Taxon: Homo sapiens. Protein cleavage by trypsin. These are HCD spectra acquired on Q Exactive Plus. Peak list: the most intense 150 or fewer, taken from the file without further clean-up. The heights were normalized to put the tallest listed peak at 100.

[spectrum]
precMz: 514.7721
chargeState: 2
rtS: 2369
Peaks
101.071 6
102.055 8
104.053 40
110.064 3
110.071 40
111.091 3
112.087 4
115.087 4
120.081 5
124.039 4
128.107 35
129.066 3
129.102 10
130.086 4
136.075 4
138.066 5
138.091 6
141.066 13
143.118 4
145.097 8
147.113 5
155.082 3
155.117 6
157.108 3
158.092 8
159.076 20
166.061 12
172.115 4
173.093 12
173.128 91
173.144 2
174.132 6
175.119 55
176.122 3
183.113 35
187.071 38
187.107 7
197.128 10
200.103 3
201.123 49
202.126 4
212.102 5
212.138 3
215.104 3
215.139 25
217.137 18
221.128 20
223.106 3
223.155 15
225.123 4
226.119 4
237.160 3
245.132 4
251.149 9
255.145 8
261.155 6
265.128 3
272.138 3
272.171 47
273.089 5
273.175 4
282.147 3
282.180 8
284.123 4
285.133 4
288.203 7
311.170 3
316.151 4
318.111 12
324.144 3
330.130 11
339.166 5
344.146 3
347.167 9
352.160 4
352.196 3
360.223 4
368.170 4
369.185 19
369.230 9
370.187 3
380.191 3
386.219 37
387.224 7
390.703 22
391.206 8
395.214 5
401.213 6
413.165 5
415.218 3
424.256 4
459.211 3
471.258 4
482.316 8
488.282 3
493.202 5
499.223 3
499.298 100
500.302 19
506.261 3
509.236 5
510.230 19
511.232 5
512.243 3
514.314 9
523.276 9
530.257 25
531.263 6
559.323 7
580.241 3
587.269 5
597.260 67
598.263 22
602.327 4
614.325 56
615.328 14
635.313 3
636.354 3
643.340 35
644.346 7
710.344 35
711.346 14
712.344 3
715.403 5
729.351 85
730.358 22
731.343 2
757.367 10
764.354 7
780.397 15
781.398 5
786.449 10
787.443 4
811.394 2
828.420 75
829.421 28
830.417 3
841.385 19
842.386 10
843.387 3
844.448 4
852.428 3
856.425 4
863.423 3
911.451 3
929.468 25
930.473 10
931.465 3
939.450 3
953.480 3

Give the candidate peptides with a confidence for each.
VTVDDLPNR - confident

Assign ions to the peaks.
112.087 imm(R-NH3) | 157.108 y1-H2O | 158.092 y1-NH3 | 173.128 a2 | 174.132 a2 iso1 | 175.119 y1 | 176.122 y1 iso1 | 183.113 b2-H2O | 187.107 int(VD-CO) | 201.123 b2 | 202.126 b2 iso1 | 212.102 int(PN) | 215.104 int(VD) | 272.138 y2-NH3 | 282.180 b3-H2O | 316.151 int(TVD) | 330.130 int(VDD) | 344.146 int(DDL) | 369.185 y3-NH3 | 370.187 y3-NH3 iso1 | 387.224 a4 | 415.218 b4 | 499.298 y4 | 500.302 y4 iso1 | 506.261 precursor-NH3^2 | 614.325 y5 | 615.328 y5 iso1 | 729.351 y6 | 730.358 y6 iso1 | 811.394 y7-NH3 | 828.420 y7 | 829.421 y7 iso1 | 911.451 y8-H2O | 929.468 y8 | 930.473 y8 iso1

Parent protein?
Death-inducer obliterator 1 (DIDO1, Q9BTC0), residues 1439 to 1447.

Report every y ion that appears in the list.
y1, y4, y5, y6, y7 and y8.

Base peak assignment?
It is y4 at m/z 499.298: the last 4 residues (LPNR), charge 1+.